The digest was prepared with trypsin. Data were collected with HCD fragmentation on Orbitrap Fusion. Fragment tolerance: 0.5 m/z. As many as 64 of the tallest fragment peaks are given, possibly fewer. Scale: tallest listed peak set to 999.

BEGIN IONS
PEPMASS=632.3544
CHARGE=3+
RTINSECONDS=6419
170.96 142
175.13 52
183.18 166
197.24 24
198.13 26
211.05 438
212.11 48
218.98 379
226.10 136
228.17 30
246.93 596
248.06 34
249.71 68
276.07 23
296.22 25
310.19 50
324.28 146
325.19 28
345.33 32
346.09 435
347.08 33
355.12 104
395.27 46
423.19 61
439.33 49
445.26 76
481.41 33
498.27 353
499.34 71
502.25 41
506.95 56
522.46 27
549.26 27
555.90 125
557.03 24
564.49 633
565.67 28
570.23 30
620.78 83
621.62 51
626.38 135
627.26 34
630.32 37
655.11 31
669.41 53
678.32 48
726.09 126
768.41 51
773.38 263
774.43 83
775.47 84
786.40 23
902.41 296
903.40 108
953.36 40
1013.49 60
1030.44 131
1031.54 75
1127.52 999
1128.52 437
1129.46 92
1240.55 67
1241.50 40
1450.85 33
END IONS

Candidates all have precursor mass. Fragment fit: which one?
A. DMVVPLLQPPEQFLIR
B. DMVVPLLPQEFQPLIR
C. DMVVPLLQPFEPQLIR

(B)

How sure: 0.99
Explained peaks: 175.13 (y1); 218.98 (a2); 246.93 (b2); 249.71 (y4^2+); 346.09 (b3); 445.26 (b4); 498.27 (y4); 499.34 (y4 13C); 564.49 (y9^2+); 620.78 (y10^2+); 726.09 (y12^2+); 768.41 (b7); 773.38 (y6); 774.43 (y6 13C); 775.47 (y13^2+); 902.41 (y7); 903.40 (y7 13C); 1013.49 (y8-NH3); 1030.44 (y8); 1031.54 (y8 13C); 1127.52 (y9); 1128.52 (y9 13C); 1240.55 (y10); 1241.50 (y10 13C); 1450.85 (y12)